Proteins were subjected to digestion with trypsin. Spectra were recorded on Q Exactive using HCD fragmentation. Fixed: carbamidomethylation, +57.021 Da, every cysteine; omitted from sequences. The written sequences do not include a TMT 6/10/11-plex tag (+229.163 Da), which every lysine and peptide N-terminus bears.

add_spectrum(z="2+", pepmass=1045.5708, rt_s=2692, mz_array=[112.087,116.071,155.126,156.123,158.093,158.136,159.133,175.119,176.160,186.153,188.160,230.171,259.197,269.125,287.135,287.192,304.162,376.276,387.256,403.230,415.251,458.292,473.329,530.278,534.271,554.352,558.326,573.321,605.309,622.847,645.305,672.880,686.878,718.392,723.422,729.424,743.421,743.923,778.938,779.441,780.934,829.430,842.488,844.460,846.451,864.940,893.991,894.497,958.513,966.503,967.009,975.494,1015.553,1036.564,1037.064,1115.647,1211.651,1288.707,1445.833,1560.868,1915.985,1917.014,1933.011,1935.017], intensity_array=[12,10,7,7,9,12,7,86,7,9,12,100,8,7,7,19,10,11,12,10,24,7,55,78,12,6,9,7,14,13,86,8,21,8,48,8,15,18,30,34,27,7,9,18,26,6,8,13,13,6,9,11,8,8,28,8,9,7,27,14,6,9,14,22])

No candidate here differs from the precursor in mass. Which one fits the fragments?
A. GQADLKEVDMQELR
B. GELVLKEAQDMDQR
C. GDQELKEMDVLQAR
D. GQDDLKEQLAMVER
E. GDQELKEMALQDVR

Answer D: GQDDLKEQLAMVER. Count the b and y ions that match: 5 for A, 5 for B, 7 for C, 24 for D and 7 for E.

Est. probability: 99%
Peak labels: {"intact tag": 230.171, "y1": 175.119, "b4": 645.305, "b3": 530.278, "y10++": 723.422, "b10++ isotope": 779.441, "b10++": 778.938, "p-NH3++": 1037.064, "y10": 1445.833, "y11++": 780.934, "y7": 846.451, "b2": 415.251, "b8++": 686.878, "b1": 287.192, "b11++": 844.460, "b9++ isotope": 743.923, "b9++": 743.421, "y11": 1560.868, "y5": 605.309, "b13++": 958.513, "b7++": 622.847, "b12++ isotope": 894.497, "y4": 534.271, "R-NH3 immonium": 112.087, "a2": 387.256, "y8": 975.494, "y3": 403.230, "y2": 304.162, "y1-NH3": 158.093, "y6": 718.392, "b6": 1115.647, "b12++": 893.991, "a1": 259.197, "p-H2O++": 1036.564, "y7-NH3": 829.430, "y2-NH3": 287.135}